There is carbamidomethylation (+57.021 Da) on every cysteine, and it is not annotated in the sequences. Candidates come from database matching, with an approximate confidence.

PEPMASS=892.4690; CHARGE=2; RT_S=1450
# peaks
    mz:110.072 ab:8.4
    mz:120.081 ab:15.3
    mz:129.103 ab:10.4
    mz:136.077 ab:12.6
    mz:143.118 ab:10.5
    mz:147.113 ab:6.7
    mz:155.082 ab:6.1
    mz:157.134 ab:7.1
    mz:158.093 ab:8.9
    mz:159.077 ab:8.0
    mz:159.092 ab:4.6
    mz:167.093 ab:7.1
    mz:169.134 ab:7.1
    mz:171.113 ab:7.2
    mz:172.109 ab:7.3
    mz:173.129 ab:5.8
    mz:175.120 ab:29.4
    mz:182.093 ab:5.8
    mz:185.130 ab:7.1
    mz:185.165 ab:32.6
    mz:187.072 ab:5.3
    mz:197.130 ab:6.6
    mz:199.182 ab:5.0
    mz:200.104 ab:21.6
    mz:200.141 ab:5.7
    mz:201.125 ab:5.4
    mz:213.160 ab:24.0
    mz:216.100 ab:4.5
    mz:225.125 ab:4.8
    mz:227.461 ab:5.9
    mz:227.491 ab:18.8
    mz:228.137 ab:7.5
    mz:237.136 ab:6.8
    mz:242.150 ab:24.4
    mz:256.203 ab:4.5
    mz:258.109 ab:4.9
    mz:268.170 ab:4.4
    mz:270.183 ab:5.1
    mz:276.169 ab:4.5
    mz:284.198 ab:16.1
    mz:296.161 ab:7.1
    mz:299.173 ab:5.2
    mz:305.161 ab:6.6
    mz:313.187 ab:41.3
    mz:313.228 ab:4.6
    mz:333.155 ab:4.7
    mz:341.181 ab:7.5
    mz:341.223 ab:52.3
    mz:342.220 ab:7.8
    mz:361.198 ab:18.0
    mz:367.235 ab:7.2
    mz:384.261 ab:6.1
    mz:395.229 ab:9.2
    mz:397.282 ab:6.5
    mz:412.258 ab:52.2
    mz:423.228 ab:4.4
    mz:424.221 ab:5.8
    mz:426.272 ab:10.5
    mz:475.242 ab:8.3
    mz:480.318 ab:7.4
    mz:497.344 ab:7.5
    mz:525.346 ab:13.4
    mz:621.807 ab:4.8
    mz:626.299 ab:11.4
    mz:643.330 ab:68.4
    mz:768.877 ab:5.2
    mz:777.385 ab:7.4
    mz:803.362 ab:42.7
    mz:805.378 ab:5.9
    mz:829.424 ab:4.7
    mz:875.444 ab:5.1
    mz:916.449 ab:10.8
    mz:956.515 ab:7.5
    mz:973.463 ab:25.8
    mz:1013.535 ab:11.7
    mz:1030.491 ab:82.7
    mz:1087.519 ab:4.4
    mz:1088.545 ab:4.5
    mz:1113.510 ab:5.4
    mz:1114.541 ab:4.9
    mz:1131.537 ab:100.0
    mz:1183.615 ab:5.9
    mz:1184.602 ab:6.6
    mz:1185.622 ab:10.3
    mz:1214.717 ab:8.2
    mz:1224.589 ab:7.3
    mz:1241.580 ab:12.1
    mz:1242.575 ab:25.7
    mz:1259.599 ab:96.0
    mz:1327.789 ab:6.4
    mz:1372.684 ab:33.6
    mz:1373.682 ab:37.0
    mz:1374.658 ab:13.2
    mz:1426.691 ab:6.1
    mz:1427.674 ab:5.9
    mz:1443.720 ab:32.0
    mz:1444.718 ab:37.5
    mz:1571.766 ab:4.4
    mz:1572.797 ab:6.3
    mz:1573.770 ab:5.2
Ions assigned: 175.120 -> y1 +R; 361.198 -> y2 +W; 475.242 -> y3 +N; 643.330 -> y5 +PA; 803.362 -> y6 +C; 916.449 -> y7 +L; 973.463 -> y8 +G; 1030.491 -> y9 +G; 1131.537 -> y10 +T; 1259.599 -> y11 +Q; 1372.684 -> y12 +L; 1443.720 -> y13 +A; 1571.766 -> y14 +Q; 213.160 -> b2 +VL; 341.223 -> b3 +Q; 412.258 -> b4 +A; 525.346 -> b5 +L; 158.093 -> y1-NH3; 1241.580 -> y11-H2O; 1242.575 -> y11-NH3; 1426.691 -> y13-NH3; 777.385 -> y14-H2O^2; 395.229 -> b4-NH3; 185.165 -> a2; 313.228 -> a3; 384.261 -> a4; 497.344 -> a5; 143.118 -> internal GL-CO; 157.134 -> internal AL-CO; 159.077 -> internal TG; 171.113 -> internal GL; 172.109 -> internal QA-CO; 185.130 -> internal AL; 200.104 -> internal QA; 216.100 -> internal TGG; 242.150 -> internal LQ; 313.187 -> internal LQA; 426.272 -> internal LQAL; 159.092 -> imm W; 1373.682 -> y12+i; 1444.718 -> y13+i
Peptide: VLQALQTGGLCPANWR, 0.99
Chemical formula: C78H126N24O22S
Monoisotopic mass: 1782.9199 Da
Precursor error: +2.0 ppm
Share of listed intensity explained: 71%
Bonds covered: 13 of 15
Observed mass: 1782.923 Da
Residues the ladder does not order: V1-L2, P12-A13

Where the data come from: Proteins were cut into peptides with trypsin. Acquisition: HCD on Q Exactive HF.